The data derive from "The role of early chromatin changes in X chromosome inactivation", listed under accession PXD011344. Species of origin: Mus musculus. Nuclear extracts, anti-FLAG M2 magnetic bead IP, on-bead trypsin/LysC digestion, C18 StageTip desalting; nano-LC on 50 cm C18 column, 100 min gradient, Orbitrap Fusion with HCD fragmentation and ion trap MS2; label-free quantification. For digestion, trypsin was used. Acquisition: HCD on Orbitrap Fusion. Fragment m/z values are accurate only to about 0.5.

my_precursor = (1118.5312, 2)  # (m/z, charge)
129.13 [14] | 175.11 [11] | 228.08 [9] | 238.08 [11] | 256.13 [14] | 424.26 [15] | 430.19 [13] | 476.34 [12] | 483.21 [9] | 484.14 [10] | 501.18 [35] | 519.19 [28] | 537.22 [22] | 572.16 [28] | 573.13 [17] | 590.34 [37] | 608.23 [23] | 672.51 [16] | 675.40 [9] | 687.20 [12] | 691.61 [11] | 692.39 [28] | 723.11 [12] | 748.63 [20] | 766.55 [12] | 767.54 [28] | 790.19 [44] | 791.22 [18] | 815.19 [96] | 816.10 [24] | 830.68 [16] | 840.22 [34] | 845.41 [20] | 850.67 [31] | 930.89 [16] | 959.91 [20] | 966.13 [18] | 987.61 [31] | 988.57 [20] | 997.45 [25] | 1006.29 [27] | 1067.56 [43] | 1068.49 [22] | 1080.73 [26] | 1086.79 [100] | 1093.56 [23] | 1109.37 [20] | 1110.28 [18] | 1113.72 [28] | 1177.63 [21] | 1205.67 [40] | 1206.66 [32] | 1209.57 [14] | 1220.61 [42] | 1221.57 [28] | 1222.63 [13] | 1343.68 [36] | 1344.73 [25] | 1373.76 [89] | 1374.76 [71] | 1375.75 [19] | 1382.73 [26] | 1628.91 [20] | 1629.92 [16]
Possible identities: {"STCSSAAPSAPAPAMTISENKSK": "90%"}
Mods: none
Calculated mass: 2235.0511 Da
Error: -1.5 ppm
Matched intensity: 39%
Bond coverage: 8 of 22
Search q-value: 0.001
Source protein: Cytospin-A (Specc1l, Q2KN98)
Taxon: Mus musculus
Precursor neutral mass: 2235.048 Da
Order not shown by the fragments: S1-A6, P11-A12, P13-I17, S18-E19, N20-K23
Ion assignments:
| m/z | ion |
|---|---|
| 129.13 | y1-H2O |
| 476.34 | y4 |
| 519.19 | b6-H2O |
| 537.22 | b6 |
| 590.34 | b7-H2O |
| 608.23 | b7 |
| 675.40 | y6-NH3 |
| 687.20 | b8-H2O or y13^2 |
| 692.39 | y6 |
| 723.11 | y14^2 |
| 766.55 | y15^2 |
| 815.19 | y16^2 |
| 845.41 | b10-H2O |
| 850.67 | y17^2 |
| 1109.37 | precursor-H2O^2 |
| 1205.67 | y11 |
| 1206.66 | y11+i |
| 1373.76 | y13 |
| 1374.76 | y13+i |
| 1628.91 | y16 |
| 1629.92 | y16+i |